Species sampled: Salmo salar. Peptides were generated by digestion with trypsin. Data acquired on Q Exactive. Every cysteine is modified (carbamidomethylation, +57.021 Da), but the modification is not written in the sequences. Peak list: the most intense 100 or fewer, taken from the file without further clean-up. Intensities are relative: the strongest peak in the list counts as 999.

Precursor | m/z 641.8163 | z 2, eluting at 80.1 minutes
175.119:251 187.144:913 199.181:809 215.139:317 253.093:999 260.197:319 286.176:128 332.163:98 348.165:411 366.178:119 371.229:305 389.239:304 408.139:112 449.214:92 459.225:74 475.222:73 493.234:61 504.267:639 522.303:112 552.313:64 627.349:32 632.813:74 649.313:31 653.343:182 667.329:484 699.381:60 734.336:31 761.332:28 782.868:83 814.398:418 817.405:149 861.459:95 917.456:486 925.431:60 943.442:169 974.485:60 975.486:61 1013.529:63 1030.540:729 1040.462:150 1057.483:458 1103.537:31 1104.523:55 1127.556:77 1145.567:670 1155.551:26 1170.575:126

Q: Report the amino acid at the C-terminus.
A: Arginine [R].

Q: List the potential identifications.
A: HDLTYMFLSR, probability 99%

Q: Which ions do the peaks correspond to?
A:
- y1+, 175.119
- b2+, 253.093
- b3-H2O+, 348.165
- b3+, 366.178
- b4-H2O+, 449.214
- y4+, 522.303
- precursor-H2O++, 632.813
- y5+, 653.343
- b6+, 761.332
- y7+, 917.456
- y8+, 1030.540
- y9-H2O+, 1127.556
- y9+, 1145.567

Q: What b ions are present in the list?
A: b2, b3 and b6.